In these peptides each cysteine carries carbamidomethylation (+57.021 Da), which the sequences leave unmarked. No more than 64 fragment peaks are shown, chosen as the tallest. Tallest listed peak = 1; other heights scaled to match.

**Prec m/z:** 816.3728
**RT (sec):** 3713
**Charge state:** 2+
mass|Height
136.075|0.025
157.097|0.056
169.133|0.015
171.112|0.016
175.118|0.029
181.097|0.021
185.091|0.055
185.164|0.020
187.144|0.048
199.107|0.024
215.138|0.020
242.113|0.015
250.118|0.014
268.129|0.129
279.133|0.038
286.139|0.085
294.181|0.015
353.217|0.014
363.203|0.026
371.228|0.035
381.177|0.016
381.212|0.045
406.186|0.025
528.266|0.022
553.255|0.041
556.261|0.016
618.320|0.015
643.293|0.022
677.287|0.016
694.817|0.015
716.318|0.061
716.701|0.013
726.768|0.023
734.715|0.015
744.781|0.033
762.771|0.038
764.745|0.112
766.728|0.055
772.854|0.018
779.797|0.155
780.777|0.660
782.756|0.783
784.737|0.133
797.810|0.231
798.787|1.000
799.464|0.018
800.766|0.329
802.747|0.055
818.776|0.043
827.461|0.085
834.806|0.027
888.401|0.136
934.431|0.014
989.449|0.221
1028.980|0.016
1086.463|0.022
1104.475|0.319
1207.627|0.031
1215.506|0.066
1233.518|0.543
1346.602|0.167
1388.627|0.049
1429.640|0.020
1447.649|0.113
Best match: SPLTEDTATYFCAR - 45% or SLPTEDTATYFCAR - 30% or none of these - 25%
These differ by one swap of neighbours.
Observed mass: 1630.731 Da
Explained peaks for the leading candidate:
1233.518 → y10
1104.475 → y9
989.449 → y8
888.401 → y7
1447.649 → y12
1215.506 → y10-H2O
716.318 → y5
157.097 → a2
185.091 → b2
381.212 → b4-H2O
553.255 → y4
175.118 → y1
136.075 → immonium Y
406.186 → y3
1086.463 → y9-H2O
643.293 → b6
528.266 → b5
1429.640 → y12-H2O
772.854 → y13++
556.261 → internal-PLTED

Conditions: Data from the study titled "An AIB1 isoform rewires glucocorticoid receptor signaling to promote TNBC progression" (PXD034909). Sample source (organism): Homo sapiens. Recorded for this sample: strain: HEK-293T; material: cells; genotype: transient overexpression of murine AIB1 exon 5 skipped isoform (AIB1∆5); time: 24 h after transfection; treatment: pull-down with anti-AIB1 antibody; extract: AIB1 immunoprecipitate. Protein digestion was performed with trypsin. Instrument and fragmentation method: Orbitrap Fusion Lumos, HCD.